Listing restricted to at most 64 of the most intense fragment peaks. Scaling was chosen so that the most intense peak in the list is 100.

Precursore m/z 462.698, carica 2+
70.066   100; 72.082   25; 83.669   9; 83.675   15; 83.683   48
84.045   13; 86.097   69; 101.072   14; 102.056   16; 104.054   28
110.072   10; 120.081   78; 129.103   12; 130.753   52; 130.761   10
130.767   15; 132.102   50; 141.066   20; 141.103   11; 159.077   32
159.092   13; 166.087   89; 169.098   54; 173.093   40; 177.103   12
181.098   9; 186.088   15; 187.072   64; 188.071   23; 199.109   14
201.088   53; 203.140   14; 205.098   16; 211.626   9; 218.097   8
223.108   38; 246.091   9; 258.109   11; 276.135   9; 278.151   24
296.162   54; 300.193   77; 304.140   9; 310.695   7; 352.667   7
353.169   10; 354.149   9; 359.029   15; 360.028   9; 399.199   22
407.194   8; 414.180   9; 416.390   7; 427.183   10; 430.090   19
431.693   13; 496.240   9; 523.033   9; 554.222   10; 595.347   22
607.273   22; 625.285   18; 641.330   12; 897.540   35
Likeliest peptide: GEAQANMGF (confidence 98%)
Modified residues: none; Explained intensity: 27%; Cleavages seen: 5 of 8; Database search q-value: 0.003; From protein: GTP-binding protein 2 (GTPBP2, Q9BX10); Location: 594-602; Species: Homo sapiens; Neutral mass: 923.381 Da; Order taken from the database: G1-E2, Q4-N6
Ion assignments:
84.05	immonium E-H2O
101.07	immonium Q
102.06	immonium E
104.05	immonium M
120.08	immonium F
159.08	a2
166.09	y1
187.07	b2
205.10	y2-H2O
223.11	y2
258.11	b3
354.15	y3
554.22	b6-NH3

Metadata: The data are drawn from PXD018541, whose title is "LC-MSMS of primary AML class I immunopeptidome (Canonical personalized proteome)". The origin of the sample is Homo sapiens. Experimental condition: material: xenograft tumor from NSG mouse; clinical group: acute myeloid leukemia; extract: MHC class I peptides. Keep in mind that nobody digested this sample with a protease before measuring it. The measurements were made on Q Exactive HF.